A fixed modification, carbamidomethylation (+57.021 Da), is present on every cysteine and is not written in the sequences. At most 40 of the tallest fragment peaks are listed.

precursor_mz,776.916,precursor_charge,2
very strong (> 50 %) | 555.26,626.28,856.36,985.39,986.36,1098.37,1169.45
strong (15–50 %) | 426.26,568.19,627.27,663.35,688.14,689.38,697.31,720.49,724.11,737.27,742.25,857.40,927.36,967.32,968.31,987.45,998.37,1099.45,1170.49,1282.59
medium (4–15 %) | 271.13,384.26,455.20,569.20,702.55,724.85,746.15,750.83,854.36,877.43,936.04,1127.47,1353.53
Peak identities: 985.39 [y8], 856.36 [y7], 1098.37 [y9], 986.36 [y8 M+1], 626.28 [y5], 1169.45 [y10], 555.26 [y4], 857.40 [y7 M+1], 1170.49 [y10 M+1], 1099.45 [y9 M+1], 737.27 [y6-H2O], 426.26 [y3], 968.31 [y8-NH3], 967.32 [y8-H2O], 998.37 [b10], 927.36 [b9], 568.19 [b6], 627.27 [y5 M+1], 697.31 [b7], 1282.59 [y11], 1353.53 [y12], 271.13 [b3], 455.20 [b5], 1127.47 [b11], 384.26 [b4]
Putative IDs:
* AQALAIETEAELQR[+10.0083] (prob. 99%)
Modifications: a heavy SILAC label on R14
Formula: C59[13C]6H111N15[15N]4O24
Monoisotopic mass: 1551.8132 Da
Protein match: Major vault protein (MVP, Q14764)
Protein's organism: Homo sapiens
Observed mass: 1551.817 Da

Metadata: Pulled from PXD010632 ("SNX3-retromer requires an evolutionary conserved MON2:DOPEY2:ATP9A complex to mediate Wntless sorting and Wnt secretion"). The sample is from Homo sapiens. SILAC-labelled (light/medium/heavy) RPE-1 cells lysed in NP40 buffer; GFP nanotrap immunoisolation; pooled beads eluted in LDS buffer; SDS-PAGE separation; LC-MS/MS on LTQ Orbitrap Velos. The sample: strain: RPE-1; material: cell lysate; extract: GFP nanotrap immunoprecipitation; silac channels: GFP (light), GFP-SNX3 (medium), GFP-SNX12 (heavy). Digestion enzyme: trypsin. The mass spectrometer used was LTQ Orbitrap Velos, with CID as the fragmentation method. Low-resolution MS/MS; allow 0.5 m/z on fragment masses.